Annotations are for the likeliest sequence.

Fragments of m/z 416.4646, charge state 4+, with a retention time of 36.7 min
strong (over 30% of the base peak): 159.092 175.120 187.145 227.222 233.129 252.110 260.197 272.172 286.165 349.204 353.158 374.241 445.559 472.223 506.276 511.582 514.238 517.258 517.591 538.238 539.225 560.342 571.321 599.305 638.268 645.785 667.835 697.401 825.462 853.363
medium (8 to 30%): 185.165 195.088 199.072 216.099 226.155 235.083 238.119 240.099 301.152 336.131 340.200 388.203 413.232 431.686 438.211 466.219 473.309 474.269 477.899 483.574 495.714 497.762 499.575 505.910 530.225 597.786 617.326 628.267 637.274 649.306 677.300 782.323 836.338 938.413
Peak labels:
y5 560.342
y6++ 349.204
y12+++ 445.559
immonium W 159.092
y11++ 599.305
y9++ 506.276
y6 697.401
a2 187.145
y14+++ M+1 517.591
y12++ 667.835
int(TNH) 353.158
y14+++ 517.258
y3 374.241
y2 260.197
y8 825.462
y4 473.309
int(SVN) 301.152
y8++ 413.232
y13+++ 483.574
y9-NH3++ 497.762
y6-H2O++ 340.200
int(HSVN) 438.211
Match: LTNHGEWGAHSVNLK
Estimated probability: 99%
Elemental formula: C73H111N23O22
Theoretical neutral mass: 1661.8274 Da
Explained intensity: 45%
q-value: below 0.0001
Protein's organism: Danio rerio
Residues whose order the peaks leave open: G5-E6, G8-A9, L14-K15

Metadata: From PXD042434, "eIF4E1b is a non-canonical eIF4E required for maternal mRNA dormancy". In terms of species, the sample is from Danio rerio. Protease for the digest: trypsin. Fragmentation | HCD.